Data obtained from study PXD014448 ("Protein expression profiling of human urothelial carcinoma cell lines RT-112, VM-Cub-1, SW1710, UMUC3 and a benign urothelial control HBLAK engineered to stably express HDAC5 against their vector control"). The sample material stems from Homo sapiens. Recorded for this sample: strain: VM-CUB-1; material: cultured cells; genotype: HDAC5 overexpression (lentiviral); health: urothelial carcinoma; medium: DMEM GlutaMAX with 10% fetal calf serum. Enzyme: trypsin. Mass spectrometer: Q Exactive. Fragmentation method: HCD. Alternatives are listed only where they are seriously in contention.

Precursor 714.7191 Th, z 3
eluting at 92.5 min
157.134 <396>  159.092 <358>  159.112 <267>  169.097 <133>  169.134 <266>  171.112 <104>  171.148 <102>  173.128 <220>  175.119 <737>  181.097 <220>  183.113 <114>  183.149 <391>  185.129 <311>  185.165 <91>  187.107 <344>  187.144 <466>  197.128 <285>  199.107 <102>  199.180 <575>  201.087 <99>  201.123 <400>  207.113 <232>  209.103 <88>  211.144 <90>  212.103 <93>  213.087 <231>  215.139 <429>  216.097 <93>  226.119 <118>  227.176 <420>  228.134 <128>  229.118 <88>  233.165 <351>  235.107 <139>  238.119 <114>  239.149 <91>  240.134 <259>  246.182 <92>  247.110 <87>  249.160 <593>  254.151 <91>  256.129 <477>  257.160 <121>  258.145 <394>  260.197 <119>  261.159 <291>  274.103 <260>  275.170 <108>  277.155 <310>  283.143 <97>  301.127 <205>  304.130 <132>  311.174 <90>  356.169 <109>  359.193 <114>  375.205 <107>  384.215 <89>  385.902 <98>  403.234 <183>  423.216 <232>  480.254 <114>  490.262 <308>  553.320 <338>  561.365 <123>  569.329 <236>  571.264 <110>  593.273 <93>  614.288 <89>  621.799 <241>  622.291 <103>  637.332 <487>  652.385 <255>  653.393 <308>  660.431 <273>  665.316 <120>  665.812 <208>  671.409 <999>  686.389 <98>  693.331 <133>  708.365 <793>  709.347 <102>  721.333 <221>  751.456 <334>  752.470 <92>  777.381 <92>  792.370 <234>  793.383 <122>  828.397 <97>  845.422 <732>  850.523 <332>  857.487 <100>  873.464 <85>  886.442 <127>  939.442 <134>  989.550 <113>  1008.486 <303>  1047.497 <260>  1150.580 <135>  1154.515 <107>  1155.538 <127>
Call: unidentified